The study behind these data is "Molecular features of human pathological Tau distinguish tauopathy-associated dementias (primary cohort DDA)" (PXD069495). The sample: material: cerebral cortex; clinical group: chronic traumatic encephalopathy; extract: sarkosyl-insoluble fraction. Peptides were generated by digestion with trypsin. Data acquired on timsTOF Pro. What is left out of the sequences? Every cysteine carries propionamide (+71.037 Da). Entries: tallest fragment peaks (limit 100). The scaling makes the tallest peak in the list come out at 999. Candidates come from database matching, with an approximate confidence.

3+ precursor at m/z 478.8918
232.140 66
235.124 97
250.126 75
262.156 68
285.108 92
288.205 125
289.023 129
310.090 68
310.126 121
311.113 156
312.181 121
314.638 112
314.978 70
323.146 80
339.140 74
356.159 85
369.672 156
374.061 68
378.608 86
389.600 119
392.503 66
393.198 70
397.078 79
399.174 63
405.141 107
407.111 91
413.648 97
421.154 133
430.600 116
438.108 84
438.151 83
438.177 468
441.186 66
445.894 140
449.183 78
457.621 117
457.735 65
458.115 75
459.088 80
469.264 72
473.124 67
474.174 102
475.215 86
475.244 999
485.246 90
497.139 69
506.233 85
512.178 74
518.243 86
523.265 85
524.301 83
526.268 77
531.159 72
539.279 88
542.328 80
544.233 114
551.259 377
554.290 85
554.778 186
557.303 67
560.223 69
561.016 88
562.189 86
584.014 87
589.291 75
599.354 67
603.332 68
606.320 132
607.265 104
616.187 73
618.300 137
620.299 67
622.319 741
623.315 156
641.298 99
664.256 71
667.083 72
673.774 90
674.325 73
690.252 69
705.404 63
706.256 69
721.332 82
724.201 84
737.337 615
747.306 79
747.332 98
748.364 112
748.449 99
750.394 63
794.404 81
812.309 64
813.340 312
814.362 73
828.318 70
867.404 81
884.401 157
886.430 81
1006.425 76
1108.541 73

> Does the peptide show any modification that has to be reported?
No, none.

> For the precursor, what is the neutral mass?
1433.654 Da, i.e. (m/z − 1.00728) × 3.

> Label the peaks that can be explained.
312.181 -> y2+ +HR; 475.244 -> y3+ +Y; 622.319 -> y4+ +F; 737.337 -> y5+ +D; 884.401 -> y6+ +F; 438.177 -> b4+; 551.259 -> b5+ +L; 813.340 -> b7+ +FD; 1108.541 -> y8-NH3+; 421.154 -> b4-NH3+; 523.265 -> a5+; 323.146 -> GHQ internal

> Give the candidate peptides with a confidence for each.
  DGHQLFDFYHR, secure

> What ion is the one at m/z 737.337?
The signal at m/z 737.337 is annotated y5+: the last 5 residues (DFYHR), charge 1+.

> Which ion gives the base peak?
For m/z 475.244, the assignment is y3+: the last 3 residues (YHR), charge 1+.

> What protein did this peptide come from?
Galectin-related protein (LGALSL, Q3ZCW2), residues 140 to 150.